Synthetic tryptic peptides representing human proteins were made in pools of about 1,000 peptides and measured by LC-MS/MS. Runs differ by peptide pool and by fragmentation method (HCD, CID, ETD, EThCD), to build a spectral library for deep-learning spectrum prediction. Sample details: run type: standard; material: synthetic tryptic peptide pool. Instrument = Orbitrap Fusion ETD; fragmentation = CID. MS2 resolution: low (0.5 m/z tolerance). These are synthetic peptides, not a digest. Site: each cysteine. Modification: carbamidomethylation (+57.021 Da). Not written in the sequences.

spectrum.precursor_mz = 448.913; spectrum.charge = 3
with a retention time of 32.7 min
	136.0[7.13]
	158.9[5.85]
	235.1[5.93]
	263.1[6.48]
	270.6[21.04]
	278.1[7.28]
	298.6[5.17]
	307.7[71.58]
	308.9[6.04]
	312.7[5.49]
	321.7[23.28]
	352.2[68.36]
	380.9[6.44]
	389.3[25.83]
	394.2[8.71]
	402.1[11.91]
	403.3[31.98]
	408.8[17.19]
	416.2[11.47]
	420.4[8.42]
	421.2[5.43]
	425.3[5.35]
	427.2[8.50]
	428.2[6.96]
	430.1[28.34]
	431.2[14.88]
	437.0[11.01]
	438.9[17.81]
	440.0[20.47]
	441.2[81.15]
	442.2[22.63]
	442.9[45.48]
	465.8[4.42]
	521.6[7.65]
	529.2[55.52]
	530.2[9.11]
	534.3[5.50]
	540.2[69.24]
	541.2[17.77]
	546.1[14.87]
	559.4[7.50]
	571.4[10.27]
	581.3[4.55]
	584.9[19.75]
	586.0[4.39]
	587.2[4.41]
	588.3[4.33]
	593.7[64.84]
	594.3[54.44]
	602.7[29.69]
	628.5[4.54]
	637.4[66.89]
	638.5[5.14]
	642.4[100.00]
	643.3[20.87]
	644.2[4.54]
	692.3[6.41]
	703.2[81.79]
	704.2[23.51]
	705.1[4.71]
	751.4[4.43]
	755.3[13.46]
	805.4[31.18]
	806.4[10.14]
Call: ASEKIIYVYMK, probability 0.99
PTMs: none
Elemental formula: C63H101N13O17S
Calculated monoisotopic mass: 1343.7159 Da
Matched intensity: 67%
Cleavages seen: 8 of 10
Measured neutral mass: 1343.717 Da
Peak assignments:
	136.0[7.13] [immonium Y]
	158.9[5.85] [b2]
	235.1[5.93] [none]
	263.1[6.48] [none]
	270.6[21.04] [y4 2+]
	278.1[7.28] [y2]
	298.6[5.17] [none]
	307.7[71.58] [none]
	308.9[6.04] [none]
	312.7[5.49] [b6-H2O 2+]
	321.7[23.28] [b6 2+]
	352.2[68.36] [y5 2+]
	380.9[6.44] [none]
	389.3[25.83] [none]
	394.2[8.71] [b7-H2O 2+]
	402.1[11.91] [none]
	403.3[31.98] [b7 2+]
	408.8[17.19] [y6 2+]
	416.2[11.47] [b4]
	420.4[8.42] [none]
	421.2[5.43] [none]
	425.3[5.35] [none]
	427.2[8.50] [none]
	428.2[6.96] [none]
	430.1[28.34] [none]
	431.2[14.88] [none]
	437.0[11.01] [none]
	438.9[17.81] [none]
	440.0[20.47] [none]
	441.2[81.15] [y3]
	442.2[22.63] [y3 iso1]
	442.9[45.48] [prec-H2O 3+]
	465.8[4.42] [none]
	521.6[7.65] [none]
	529.2[55.52] [y8 2+ or b5]
	530.2[9.11] [none]
	534.3[5.50] [b9 2+]
	540.2[69.24] [y4]
	541.2[17.77] [y4 iso1]
	546.1[14.87] [none]
	559.4[7.50] [none]
	571.4[10.27] [none]
	581.3[4.55] [none]
	584.9[19.75] [y9-H2O 2+]
	586.0[4.39] [none]
	587.2[4.41] [none]
	588.3[4.33] [none]
	593.7[64.84] [y9 2+]
	594.3[54.44] [none]
	602.7[29.69] [none]
	628.5[4.54] [none]
	637.4[66.89] [y10 2+]
	638.5[5.14] [none]
	642.4[100.00] [b6]
	643.3[20.87] [b6 iso1]
	644.2[4.54] [none]
	692.3[6.41] [none]
	703.2[81.79] [y5]
	704.2[23.51] [y5 iso1]
	705.1[4.71] [none]
	751.4[4.43] [none]
	755.3[13.46] [none]
	805.4[31.18] [b7]
	806.4[10.14] [b7 iso1]